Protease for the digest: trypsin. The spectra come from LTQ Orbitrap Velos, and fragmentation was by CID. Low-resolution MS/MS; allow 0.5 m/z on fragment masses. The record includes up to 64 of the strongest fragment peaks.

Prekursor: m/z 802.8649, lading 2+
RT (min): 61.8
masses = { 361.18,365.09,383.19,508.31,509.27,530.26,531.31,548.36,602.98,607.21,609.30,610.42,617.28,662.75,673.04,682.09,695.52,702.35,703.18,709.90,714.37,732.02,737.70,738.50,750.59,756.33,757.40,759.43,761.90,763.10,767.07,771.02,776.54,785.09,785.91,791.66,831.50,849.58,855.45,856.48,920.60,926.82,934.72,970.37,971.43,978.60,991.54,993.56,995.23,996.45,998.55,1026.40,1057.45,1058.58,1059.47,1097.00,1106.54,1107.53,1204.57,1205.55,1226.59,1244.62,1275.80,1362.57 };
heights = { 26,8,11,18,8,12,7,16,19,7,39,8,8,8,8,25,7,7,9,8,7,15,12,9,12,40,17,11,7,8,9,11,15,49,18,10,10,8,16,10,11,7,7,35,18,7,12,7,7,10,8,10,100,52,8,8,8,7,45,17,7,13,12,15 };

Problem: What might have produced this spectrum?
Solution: ELSAFSDVM(ox)TFGER [very strong]

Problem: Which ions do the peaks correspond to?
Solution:
ion	m/z
y3	361.18
y4	508.31
y5	609.30
y6	756.33
y7	855.45
y8	970.37
y9	1057.45
y10	1204.57
y10^2	602.98
y12	1362.57
y12^2	682.09
b5	548.36
b9	996.45
b11	1244.62
b4-H2O	383.19
b5-H2O	530.26
b6-H2O	617.28
b8-H2O	831.50
b11-H2O	1226.59
a6	607.21
y4 M+1	509.27
y5 M+1	610.42
y6 M+1	757.40
y7 M+1	856.48
y8 M+1	971.43
y9 M+1	1058.58
y10 M+1	1205.55

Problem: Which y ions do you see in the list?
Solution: y3, y4, y5, y6, y7, y8, y9, y10 and y12.

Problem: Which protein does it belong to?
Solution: glucuronosyltransferase (A0A8D1MRG2), residues 193 to 206; the same sequence is also encoded elsewhere (other genes: 2).

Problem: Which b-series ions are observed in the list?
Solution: b5, b9 and b11.

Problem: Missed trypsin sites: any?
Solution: No missed sites.